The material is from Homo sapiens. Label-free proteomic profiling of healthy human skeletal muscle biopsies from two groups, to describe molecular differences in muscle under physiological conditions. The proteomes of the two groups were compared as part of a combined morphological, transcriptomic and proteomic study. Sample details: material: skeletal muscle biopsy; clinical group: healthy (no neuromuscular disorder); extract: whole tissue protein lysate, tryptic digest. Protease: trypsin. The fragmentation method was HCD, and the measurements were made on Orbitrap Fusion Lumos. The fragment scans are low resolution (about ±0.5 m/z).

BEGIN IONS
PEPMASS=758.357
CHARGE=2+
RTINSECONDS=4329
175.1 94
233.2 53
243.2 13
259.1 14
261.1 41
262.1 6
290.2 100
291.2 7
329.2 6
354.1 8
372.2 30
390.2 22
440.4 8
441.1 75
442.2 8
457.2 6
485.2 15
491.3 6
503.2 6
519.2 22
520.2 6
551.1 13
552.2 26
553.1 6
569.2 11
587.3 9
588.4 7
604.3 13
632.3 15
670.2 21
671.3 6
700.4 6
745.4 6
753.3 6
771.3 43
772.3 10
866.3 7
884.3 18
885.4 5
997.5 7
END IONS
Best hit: FLEELLTTQC[+47.9847]DR
Conf.: 90%
Mods: trioxidation on C10 | Formula: C63H102N16O25S | Monoisotopic mass: 1514.6923 Da | Cleavages seen: 10 of 11 | Taxon: Homo sapiens | Measured neutral mass: 1514.699 Da | Order taken from the database: F1-L2
Peaks accounted for:
y1	175.1
y2	290.2
y3	441.1
y4	569.2
y5	670.2
y6	771.3
y7	884.3
y8	997.5
b2	261.1
b3	390.2
b4	519.2
b5	632.3
b6	745.4
y4-H2O	551.1
y4-NH3	552.2
y6-H2O	753.3
y7-H2O	866.3
b2-H2O	243.2
b3-H2O	372.2
a2	233.2
a4	491.3
a5	604.3
y3 M+1	442.2
b4 M+1	520.2
y4-NH3 M+1	553.1
y5 M+1	671.3
y6 M+1	772.3
y7 M+1	885.4